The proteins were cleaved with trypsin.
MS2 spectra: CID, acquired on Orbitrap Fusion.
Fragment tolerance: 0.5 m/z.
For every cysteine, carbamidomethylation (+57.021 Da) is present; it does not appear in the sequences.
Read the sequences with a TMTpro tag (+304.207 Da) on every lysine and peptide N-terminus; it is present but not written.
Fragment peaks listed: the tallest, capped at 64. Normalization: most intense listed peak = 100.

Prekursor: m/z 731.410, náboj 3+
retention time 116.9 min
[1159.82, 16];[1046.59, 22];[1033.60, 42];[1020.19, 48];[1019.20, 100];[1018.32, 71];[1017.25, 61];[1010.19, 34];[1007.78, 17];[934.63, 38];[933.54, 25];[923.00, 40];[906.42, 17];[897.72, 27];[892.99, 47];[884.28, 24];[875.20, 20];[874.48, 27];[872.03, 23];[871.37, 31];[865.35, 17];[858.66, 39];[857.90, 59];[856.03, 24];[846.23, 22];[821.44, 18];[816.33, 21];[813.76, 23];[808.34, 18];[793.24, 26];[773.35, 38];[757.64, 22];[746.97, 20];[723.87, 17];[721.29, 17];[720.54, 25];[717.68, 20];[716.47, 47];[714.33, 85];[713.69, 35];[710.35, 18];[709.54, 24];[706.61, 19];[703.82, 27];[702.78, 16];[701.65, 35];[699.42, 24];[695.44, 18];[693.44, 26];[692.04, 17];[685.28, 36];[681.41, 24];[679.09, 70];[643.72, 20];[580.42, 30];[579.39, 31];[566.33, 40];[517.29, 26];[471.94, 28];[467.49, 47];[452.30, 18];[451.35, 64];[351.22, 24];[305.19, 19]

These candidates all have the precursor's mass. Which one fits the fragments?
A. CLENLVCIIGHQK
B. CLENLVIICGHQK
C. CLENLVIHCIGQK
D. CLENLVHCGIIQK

Answer B: CLENLVIICGHQK. Matched ions (b and y): 11 for A, 14 for B, 10 for C and 10 for D.

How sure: 0.99
Fragment ions: 451.35 y(1) | 452.30 y(1) M+1 | 467.49 y(5)++ | 517.29 b(6)++ | 579.39 y(2) | 699.42 y(3)-NH3 | 701.65 b(9)-H2O++ | 716.47 y(3) | 773.35 y(4) | 821.44 b(4) | 871.37 b(12)++ | 933.54 y(5) | 934.63 b(5) | 1033.60 b(6) | 1046.59 y(6) | 1159.82 y(7)